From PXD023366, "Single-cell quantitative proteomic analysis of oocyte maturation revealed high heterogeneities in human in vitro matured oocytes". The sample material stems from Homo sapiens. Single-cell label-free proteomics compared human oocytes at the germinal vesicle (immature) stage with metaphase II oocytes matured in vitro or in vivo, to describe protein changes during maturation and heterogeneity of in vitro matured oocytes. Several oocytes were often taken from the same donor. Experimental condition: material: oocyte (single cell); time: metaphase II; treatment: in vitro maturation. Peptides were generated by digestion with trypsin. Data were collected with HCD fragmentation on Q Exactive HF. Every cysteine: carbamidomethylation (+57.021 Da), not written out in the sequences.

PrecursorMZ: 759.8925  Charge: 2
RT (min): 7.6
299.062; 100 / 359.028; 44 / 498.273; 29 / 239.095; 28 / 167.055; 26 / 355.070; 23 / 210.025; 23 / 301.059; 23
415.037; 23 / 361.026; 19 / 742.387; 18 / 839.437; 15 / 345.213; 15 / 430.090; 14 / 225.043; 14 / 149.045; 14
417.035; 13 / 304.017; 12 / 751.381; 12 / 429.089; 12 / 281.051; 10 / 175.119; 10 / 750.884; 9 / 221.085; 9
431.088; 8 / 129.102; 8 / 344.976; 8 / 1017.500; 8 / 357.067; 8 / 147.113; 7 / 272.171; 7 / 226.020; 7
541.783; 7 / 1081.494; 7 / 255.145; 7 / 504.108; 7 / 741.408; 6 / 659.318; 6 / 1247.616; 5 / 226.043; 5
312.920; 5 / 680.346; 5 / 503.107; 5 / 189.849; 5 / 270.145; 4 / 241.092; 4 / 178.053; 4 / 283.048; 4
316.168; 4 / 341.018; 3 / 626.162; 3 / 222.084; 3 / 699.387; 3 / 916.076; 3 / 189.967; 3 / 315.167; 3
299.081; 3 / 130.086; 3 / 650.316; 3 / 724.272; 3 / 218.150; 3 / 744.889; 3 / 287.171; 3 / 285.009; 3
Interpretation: ALHSDRPPSASQPR (prob. 0.90)
Mods: none; Chemical formula: C63H103N23O21; Monoisotopic mass: 1517.7699 Da; Share of listed intensity explained: 17%; Backbone bonds with an ion: 5 of 13; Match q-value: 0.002; Protein: von Willebrand factor A domain-containing protein 5A (VWA5A, O00534); Protein positions: 631-644; Species: Homo sapiens; Order not fixed by the main ion series: A1-D5, P8-Q12
Ions assigned:
175.119 → y1
255.145 → y2-NH3
272.171 → y2
498.273 → y9++
659.318 → y12-NH3++
680.346 → b6
742.387 → y7
750.884 → precursor-H2O++
751.381 → precursor-NH3++
839.437 → y8
1247.616 → b12